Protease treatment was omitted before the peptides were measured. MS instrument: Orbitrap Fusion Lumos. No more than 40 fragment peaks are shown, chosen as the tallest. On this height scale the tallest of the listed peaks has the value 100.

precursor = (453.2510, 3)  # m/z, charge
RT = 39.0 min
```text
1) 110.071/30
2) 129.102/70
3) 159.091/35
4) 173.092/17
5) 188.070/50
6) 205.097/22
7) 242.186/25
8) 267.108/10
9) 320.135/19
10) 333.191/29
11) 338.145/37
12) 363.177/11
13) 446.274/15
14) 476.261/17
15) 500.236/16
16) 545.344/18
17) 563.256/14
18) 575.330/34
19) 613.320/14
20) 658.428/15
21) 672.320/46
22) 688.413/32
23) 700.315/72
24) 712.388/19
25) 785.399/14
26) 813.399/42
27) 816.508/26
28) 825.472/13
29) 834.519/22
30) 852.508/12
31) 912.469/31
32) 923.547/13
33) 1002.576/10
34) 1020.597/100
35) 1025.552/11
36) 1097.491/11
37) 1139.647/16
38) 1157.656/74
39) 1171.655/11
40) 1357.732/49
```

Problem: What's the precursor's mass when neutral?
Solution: From (m/z − 1.00728) × 3 we get 1356.731 Da.

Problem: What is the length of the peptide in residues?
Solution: Its length is 12 residues.

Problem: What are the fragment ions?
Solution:
110.07  imm H
159.09  imm W
173.09  a2
205.10  y1
242.19  int LK
267.11  int EH
320.14  b3-H2O
333.19  y2
338.15  b3
363.18  int HPAG
446.27  y3
476.26  int PAGHL
545.34  y4
563.26  b6
575.33  int PAGHLV
658.43  y5
672.32  a7
700.32  b7
785.40  a8
813.40  b8
852.51  y7
912.47  b9
923.55  y8
1020.60  y9
1025.55  b10
1157.66  y10
1357.73  parent

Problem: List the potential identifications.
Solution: AEHPAGHLVLKW, probability 0.99

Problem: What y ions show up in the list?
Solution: y1, y2, y3, y4, y5, y7, y8, y9 and y10.

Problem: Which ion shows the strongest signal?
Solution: You are looking at y9 at m/z 1020.597, which corresponds to the last 9 residues (PAGHLVLKW), charge 1+.

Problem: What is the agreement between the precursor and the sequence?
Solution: Calculated m/z: 453.2507; error: +0.7 ppm.

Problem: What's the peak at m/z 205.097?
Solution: Ion y1 is the peak at m/z 205.097: the last residue (W), charge 1+.